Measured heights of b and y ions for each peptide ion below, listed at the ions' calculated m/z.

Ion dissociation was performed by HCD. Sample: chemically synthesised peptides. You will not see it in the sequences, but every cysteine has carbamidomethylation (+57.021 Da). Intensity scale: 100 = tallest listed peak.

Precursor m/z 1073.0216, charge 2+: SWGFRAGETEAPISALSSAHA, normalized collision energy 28
(227.114, 100) "y2", (274.119, 3) "b2",
(298.151, 17) "y3", (331.140, 2) "b3",
(385.183, 17) "y4", (472.215, 28) "y5",
(585.299, 14) "y6", (596.773, 4) "b11 2+",
(634.310, 5) "b5", (645.299, 7) "b12 2+",
(656.336, 8) "y7", (701.841, 4) "b13 2+",
(705.347, 2) "b6", (743.368, 15) "y8",
(745.357, 4) "b14 2+", (762.368, 2) "b7",
(780.876, 5) "b15 2+", (834.421, 1) "y17 2+",
(837.418, 5) "b16 2+", (880.934, 2) "b17 2+",
(891.411, 9) "b8", (907.955, 1) "y18 2+",
(936.466, 6) "y19 2+", (953.505, 16) "y10",
(959.968, 1) "b19 2+", (992.458, 3) "b9",
(1024.542, 8) "y11", (1028.498, 20) "b20 2+",
(1029.506, 16) "y20 2+", (1121.501, 15) "b10",
(1153.585, 2) "y12", (1192.538, 32) "b11",
(1254.632, 2) "y13", (1402.675, 10) "b13",
(1489.707, 4) "b14", (1511.734, 2) "y16",
(1560.744, 7) "b15", (1673.828, 8) "b16",
(1760.860, 5) "b17", (1847.892, 6) "b18",
(1918.929, 21) "b19"

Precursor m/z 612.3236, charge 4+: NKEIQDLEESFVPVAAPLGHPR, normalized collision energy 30
(175.119, 2) "y1", (205.119, 1) "y3 2+",
(243.140, 5) "b4 2+", (272.172, 7) "y2",
(307.169, 1) "b5 2+", (338.698, 18) "y6 2+",
(338.866, 27) "y10 3+", (364.682, 7) "b6 2+",
(371.889, 2) "y11 3+", (372.188, 4) "b3",
(374.217, 3) "y7 2+", (409.231, 2) "y3",
(409.735, 8) "y8 2+", (421.224, 2) "b7 2+",
(459.269, 4) "y9 2+", (466.252, 7) "y4",
(485.272, 9) "b4", (485.746, 5) "b8 2+",
(507.796, 100) "y10 2+", (550.267, 4) "b9 2+",
(557.330, 13) "y11 2+", (579.336, 3) "y5",
(593.783, 4) "b10 2+", (611.988, 2) "y17 3+",
(630.864, 3) "y12 2+", (674.380, 4) "y13 2+",
(676.389, 51) "y6", (692.369, 2) "y19 3+",
(728.357, 22) "b6", (738.902, 3) "y14 2+",
(747.426, 14) "y7", (803.423, 3) "y15 2+",
(818.463, 30) "y8", (841.441, 8) "b7",
(917.532, 6) "y9", (970.484, 6) "b8",
(1014.584, 24) "y10", (1099.527, 3) "b9",
(1186.559, 5) "b10", (1333.627, 5) "b11",
(1432.695, 2) "b12"

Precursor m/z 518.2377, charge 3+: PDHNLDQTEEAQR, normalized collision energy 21
(175.119, 12) "y1", (289.140, 5) "b5 2+",
(303.178, 11) "y2", (316.654, 7) "y5 2+",
(346.654, 35) "b6 2+", (367.177, 29) "y6 2+",
(374.215, 39) "y3", (410.683, 54) "b7 2+",
(431.207, 16) "y7 2+", (461.207, 56) "b8 2+",
(464.189, 5) "b4", (503.257, 100) "y4",
(525.728, 62) "b9 2+", (577.273, 13) "b5",
(590.249, 15) "b10 2+", (625.768, 9) "b11 2+",
(632.300, 81) "y5", (692.300, 29) "b6",
(733.348, 55) "y6", (820.358, 23) "b7",
(861.406, 13) "y7", (921.406, 11) "b8"

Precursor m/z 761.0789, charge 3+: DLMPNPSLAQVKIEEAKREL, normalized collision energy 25
(229.118, 39) "b2", (360.159, 8) "b3",
(417.246, 1) "y3", (457.212, 1) "b4",
(558.325, 1) "y9 2+", (616.378, 1) "y5",
(707.407, 3) "y12 2+", (745.420, 1) "y6",
(763.949, 1) "y13 2+", (807.465, 3) "y14 2+",
(855.991, 46) "y15 2+", (874.463, 1) "y7",
(913.013, 6) "y16 2+", (961.539, 100) "y17 2+",
(987.547, 1) "y8", (1027.059, 7) "y18 2+",
(1115.642, 1) "y9"

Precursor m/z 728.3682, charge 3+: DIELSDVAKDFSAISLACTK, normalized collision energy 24
(147.113, 3) "y1", (229.118, 30) "b2",
(248.160, 4) "y2", (340.176, 2) "y6 2+",
(358.161, 38) "b3", (396.718, 11) "y7 2+",
(408.191, 13) "y3", (432.236, 2) "y8 2+",
(471.245, 11) "b4", (475.752, 1) "y9 2+",
(479.228, 34) "y4", (543.769, 4) "b10 2+",
(558.277, 4) "b5", (592.312, 30) "y5",
(617.304, 4) "b11 2+", (660.820, 13) "b12 2+",
(670.848, 5) "y12 2+", (673.304, 4) "b6",
(679.344, 100) "y6", (696.338, 10) "b13 2+",
(706.366, 10) "y13 2+", (752.880, 3) "b14 2+",
(755.900, 5) "y14 2+", (772.372, 7) "b7",
(792.428, 32) "y7", (796.396, 7) "b15 2+",
(813.414, 16) "y15 2+", (843.409, 6) "b8",
(856.930, 47) "y16 2+", (863.466, 17) "y8",
(913.472, 34) "y17 2+", (950.498, 13) "y9",
(971.504, 2) "b9", (977.993, 49) "y18 2+",
(1086.531, 10) "b10", (1097.566, 3) "y10",
(1212.593, 2) "y11", (1233.600, 4) "b11",
(1320.632, 4) "b12", (1391.669, 16) "b13"

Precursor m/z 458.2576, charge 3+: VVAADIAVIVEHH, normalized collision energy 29
(156.077, 30) "y1", (199.144, 56) "b2",
(261.127, 3) "y4 2+", (270.181, 8) "b3",
(293.136, 30) "y2", (317.669, 11) "y5 2+",
(341.218, 2) "b4", (367.203, 3) "y6 2+",
(402.722, 6) "y7 2+", (422.178, 29) "y3",
(456.245, 11) "b5", (459.264, 8) "y8 2+",
(516.777, 8) "y9 2+", (521.247, 68) "y4",
(552.296, 11) "y10 2+", (569.329, 16) "b6",
(587.814, 30) "y11 2+", (634.331, 100) "y5",
(637.349, 7) "y12 2+", (640.366, 22) "b7",
(733.399, 62) "y6", (739.435, 3) "b8",
(804.436, 72) "y7", (917.520, 9) "y8",
(1032.547, 13) "y9", (1103.584, 3) "y10"

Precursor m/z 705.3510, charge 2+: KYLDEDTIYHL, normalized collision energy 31
(269.161, 100) "y2", (432.224, 38) "y3",
(520.277, 15) "b4", (639.804, 14) "b10 2+",
(646.356, 12) "y5", (649.319, 11) "b5",
(978.478, 22) "b8", (1005.452, 33) "y8",
(1118.536, 49) "y9", (1141.541, 39) "b9",
(1281.600, 22) "y10"